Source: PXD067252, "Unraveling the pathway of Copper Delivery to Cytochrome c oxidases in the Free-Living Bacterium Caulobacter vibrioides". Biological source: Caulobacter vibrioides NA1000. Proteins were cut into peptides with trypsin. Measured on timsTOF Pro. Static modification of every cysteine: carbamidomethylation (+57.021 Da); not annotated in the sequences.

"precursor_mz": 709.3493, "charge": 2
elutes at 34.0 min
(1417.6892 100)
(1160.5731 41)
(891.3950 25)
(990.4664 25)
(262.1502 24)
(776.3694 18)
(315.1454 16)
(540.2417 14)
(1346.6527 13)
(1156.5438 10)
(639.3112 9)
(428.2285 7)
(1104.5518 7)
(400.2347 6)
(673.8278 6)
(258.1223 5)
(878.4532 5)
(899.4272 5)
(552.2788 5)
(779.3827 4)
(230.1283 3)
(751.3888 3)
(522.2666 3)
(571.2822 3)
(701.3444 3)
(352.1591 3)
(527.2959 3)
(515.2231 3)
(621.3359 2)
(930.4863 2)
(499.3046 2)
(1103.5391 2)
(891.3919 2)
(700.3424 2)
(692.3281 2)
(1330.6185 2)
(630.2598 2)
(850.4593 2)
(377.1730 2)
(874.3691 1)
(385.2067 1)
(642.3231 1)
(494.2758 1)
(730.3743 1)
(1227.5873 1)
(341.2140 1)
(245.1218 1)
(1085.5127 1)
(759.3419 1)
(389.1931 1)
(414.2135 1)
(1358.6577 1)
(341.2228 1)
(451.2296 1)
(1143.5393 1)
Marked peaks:
262.1502 → y2
377.1730 → y3
540.2417 → y4
639.3112 → y5
776.3694 → y6
891.3950 → y7
990.4664 → y8
1103.5391 → y9
552.2788 → y9²⁺
1160.5731 → y10
1346.6527 → y11
673.8278 → y11²⁺
258.1223 → b2
315.1454 → b3
428.2285 → b4
527.2959 → b5
642.3231 → b6
779.3827 → b7
878.4532 → b8
1156.5438 → b10
245.1218 → y2-NH3
759.3419 → y6-NH3
874.3691 → y7-NH3
1143.5393 → y10-NH3
230.1283 → a2
400.2347 → a4
499.3046 → a5
751.3888 → a7
850.4593 → a8
700.3424 → precursor-H2O²⁺
1417.6892 → precursor
352.1591 → VDH internal
385.2067 → GLVD internal
451.2296 → VDHV internal
515.2231 → DHVY internal
Top hit: AWGLVDHVYDSR
Probability correct: 99%
Not ruled out: none found
PTMs: none | Monoisotopic mass: 1416.6786 Da | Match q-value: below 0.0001 | From protein: ATP-dependent Clp protease proteolytic subunit (clpP, B8GX16) | Protein positions: 190-201 | Order not fixed by the main ion series: S11-R12